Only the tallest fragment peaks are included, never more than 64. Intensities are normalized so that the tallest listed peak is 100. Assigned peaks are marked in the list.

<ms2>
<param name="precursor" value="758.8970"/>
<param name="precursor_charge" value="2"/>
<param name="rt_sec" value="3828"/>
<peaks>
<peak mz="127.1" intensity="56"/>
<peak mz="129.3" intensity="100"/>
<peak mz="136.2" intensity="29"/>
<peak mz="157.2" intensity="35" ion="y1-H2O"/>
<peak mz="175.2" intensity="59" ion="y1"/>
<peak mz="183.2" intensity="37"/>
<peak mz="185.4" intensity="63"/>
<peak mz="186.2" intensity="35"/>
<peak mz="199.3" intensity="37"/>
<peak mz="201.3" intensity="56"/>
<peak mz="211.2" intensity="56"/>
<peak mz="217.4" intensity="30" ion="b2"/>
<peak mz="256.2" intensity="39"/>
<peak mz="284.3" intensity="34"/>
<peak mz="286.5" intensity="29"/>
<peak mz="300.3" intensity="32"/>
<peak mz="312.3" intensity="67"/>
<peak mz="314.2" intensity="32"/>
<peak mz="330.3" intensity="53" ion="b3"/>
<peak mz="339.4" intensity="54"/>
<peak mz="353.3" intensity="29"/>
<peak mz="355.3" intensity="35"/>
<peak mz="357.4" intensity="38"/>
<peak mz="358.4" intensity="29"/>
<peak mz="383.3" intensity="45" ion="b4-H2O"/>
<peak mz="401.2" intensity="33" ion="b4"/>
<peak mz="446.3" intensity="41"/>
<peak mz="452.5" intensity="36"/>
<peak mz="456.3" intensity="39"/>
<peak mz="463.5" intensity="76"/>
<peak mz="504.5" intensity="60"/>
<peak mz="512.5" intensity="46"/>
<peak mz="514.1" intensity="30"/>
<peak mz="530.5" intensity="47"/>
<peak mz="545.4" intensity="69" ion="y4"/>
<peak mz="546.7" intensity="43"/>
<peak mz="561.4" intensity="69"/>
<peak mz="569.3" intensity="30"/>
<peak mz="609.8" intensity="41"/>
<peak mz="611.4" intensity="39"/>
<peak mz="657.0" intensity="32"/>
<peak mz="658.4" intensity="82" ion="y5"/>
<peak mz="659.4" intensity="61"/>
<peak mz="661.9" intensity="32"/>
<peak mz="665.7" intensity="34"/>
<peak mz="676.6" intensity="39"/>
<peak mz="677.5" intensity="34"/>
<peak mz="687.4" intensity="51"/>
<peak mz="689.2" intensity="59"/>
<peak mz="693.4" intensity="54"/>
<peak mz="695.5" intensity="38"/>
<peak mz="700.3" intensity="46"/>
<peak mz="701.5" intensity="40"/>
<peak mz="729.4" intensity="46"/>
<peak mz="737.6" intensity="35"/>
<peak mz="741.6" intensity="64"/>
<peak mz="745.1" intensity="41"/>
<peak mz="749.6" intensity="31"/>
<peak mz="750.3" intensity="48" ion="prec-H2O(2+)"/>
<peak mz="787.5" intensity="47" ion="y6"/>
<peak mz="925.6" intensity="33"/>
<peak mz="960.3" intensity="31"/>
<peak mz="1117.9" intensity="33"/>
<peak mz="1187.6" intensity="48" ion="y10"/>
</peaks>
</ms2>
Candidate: ESIAEVTELEQIR - high
Modified residues: none
Formula: C64H109N17O25
Calculated monoisotopic mass: 1515.7781 Da
Share of listed intensity explained: 19%
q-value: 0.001
Protein match: IQ motif and SEC7 domain-containing protein 3 (Iqsec3, Q3TES0)
Neutral mass: 1515.779 Da
Order not fixed by the main ion series: E1-S2, E5-T7, E10-I12

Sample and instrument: Sample from Mus musculus. Recorded for this sample: material: retina; genotype: RhoP23H/WT heterozygous; health: retinitis pigmentosa model (autosomal dominant). Enzyme used for proteolysis: trypsin. How were the spectra acquired? On Orbitrap Fusion Lumos, using HCD. MS2 resolution: low (0.5 m/z tolerance).